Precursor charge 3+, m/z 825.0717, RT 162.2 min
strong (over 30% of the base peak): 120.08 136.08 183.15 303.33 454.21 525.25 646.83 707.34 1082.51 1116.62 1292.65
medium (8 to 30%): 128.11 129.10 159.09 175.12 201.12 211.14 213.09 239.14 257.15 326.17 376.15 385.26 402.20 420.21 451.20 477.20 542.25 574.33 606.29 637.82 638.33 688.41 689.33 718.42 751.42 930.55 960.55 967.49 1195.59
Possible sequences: {"QTYWQPDYVPLDTDLLAC[+57.0215]FK": "90%"}
Chemical formula: C115H165N25O34S | Matched intensity: 63% | Bonds covered: 8 of 19 | Measured neutral mass: 2472.193 Da | Residues whose order the peaks leave open: Q1-V9, T13-D14, C18-K20
Fragment assignments: 120.08 = imm(F), 129.10 = y1-H2O, 136.08 = imm(Y), 159.09 = imm(W), 183.15 = int. PL-CO, 211.14 = int. PL, 213.09 = b2-NH3, 326.17 = int. PLD, 376.15 = b3-NH3, 451.20 = int. TYW, 454.21 = y3, 525.25 = y4, 542.25 = int. PLDTD, 637.82 = y11-H2O^2, 638.33 = y5, 646.83 = y11^2, 751.42 = y6, 967.49 = y8, 1082.51 = y9, 1195.59 = y10, 1292.65 = y11

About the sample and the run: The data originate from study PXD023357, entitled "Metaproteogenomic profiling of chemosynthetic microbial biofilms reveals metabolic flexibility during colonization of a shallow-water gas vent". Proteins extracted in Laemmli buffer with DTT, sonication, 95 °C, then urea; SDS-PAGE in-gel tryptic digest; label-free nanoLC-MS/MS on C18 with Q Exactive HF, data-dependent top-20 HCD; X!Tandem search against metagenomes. Experimental condition: organism: microbial mat metagenome (Epsilon- and Gammaproteobacteria); material: filamentous microbial biofilm; setting: shallow-water marine gas vent, about 3 m depth; extract: total protein, Laemmli buffer and urea, in-gel trypsin digest; method: label-free nanoLC-MS/MS, C18, Q Exactive HF, data-dependent acquisition. Cleavage enzyme: trypsin.